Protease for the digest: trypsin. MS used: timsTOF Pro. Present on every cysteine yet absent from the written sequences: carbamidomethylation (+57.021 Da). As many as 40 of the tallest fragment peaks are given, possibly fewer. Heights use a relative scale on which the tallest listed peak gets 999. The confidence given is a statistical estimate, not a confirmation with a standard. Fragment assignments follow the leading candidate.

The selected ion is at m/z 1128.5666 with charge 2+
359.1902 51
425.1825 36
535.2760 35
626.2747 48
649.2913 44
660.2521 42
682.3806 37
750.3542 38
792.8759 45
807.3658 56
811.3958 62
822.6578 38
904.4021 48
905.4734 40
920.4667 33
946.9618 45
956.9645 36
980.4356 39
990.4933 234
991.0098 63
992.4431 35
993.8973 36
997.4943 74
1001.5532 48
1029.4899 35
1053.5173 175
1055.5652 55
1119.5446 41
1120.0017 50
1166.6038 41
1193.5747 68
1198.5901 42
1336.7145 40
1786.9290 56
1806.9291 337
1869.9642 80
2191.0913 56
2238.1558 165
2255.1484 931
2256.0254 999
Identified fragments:
| m/z | ion |
|---|---|
| 990.4933 | y20^2+ |
| 1053.5173 | y11 |
| 807.3658 | b7 |
| 626.2747 | y6 |
| 649.2913 | b5 |
| 1166.6038 | y12 |
| 1336.7145 | y14 |
| 750.3542 | b6 |
| 920.4667 | b8 |
ID: LYWADTGLAVIGSVAIDGSGYK
Conf.: highly likely, 90%
Chemical formula: C104H158N24O32
Calculated mass: 2255.1474 Da
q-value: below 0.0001